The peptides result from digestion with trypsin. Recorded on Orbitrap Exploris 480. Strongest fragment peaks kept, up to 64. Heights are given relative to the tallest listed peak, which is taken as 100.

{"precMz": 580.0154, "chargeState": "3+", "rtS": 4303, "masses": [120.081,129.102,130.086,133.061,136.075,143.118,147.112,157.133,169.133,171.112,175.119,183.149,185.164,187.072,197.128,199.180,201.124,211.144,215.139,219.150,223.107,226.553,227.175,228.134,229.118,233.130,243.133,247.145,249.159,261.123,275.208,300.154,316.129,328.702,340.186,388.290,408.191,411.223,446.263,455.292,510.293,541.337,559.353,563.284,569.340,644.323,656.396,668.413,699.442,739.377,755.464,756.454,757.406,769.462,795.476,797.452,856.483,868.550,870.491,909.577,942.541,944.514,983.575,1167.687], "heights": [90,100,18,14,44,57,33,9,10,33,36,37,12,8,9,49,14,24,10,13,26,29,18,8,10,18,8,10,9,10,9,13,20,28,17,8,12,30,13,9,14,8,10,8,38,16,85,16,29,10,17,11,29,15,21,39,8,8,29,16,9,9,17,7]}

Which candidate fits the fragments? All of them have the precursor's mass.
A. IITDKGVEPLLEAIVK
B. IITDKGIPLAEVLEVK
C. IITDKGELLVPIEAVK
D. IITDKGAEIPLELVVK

Selected: C, IITDKGELLVPIEAVK. b and y ions matched to peaks: 5 for A, 3 for B, 11 for C and 3 for D.

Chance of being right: 99%
Peak assignments: 129.102 is y1-18; 130.086 is y1-17; 147.112 is y1; 199.180 is a2; 227.175 is b2; 300.154 is int. GEL; 328.702 is y6^2; 340.186 is int. PIE; 411.223 is int. PIEA; 446.263 is y4; 510.293 is int. PIEAV; 541.337 is y5-18; 656.396 is y6; 755.464 is y7; 757.406 is b7; 868.550 is y8; 870.491 is b8; 983.575 is b9; 1167.687 is y11